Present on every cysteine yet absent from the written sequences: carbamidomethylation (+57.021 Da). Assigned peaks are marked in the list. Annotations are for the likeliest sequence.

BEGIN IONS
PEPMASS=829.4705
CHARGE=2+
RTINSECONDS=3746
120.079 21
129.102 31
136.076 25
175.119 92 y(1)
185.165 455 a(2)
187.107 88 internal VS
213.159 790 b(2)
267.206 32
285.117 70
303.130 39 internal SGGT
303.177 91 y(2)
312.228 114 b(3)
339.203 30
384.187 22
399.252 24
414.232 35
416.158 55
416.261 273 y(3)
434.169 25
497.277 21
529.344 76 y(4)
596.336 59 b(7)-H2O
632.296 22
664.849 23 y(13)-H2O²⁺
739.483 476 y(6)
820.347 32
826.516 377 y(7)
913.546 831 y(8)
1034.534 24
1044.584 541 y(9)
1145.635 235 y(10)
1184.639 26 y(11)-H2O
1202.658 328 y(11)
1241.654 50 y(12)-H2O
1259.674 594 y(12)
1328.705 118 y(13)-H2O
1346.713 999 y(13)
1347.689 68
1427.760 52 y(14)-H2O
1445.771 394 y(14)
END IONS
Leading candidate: IVVSGGTMSSPLILQR (very strong)
Mods: none | Monoisotopic mass: 1656.9233 Da | Precursor mass error: +1.9 ppm | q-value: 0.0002 | Peptide ends: one end was not made by the enzyme | Residues whose order the peaks leave open: I1-V2, P11-L12

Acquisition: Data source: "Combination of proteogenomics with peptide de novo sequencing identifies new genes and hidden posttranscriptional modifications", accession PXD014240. Sampled organism(s): Sordaria macrospora. Experimental condition: strain: R19027 (wild type); genotype: wild type; genome: PRJNA391581; material: mycelium; time: 7 days; medium: BMM liquid medium; method: trypsin digestion, pH 8. For digestion, trypsin was used.